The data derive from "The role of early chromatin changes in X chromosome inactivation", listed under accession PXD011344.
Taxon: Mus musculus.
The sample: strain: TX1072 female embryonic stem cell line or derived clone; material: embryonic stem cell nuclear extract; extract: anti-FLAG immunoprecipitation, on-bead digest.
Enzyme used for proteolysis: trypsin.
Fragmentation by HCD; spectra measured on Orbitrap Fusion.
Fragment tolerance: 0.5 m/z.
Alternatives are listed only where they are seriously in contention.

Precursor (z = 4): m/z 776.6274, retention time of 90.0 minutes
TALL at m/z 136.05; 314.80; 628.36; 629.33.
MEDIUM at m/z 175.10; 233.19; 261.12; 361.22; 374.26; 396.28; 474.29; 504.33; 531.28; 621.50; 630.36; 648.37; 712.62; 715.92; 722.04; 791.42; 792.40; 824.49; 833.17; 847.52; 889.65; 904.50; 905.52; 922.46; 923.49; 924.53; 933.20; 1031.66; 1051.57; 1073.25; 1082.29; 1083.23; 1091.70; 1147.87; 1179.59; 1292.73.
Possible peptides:
1. C(diox)DIDIRKDLYANNVLSGGTTMYPGIADR (confidence 35%)
What each peak is: {"immonium Y": 136.05, "y1": 175.10, "y6++": 314.80, "y3": 361.22, "y7++": 396.28, "y4": 474.29, "y5": 531.28, "y6": 628.36, "y6 isotope": 629.33, "y7": 791.42, "y7 isotope": 792.40, "b14-H2O++": 824.49, "y8-H2O": 904.50, "y8-H2O isotope": 905.52, "y8": 922.46, "y8 isotope": 923.49, "b20++": 1091.70}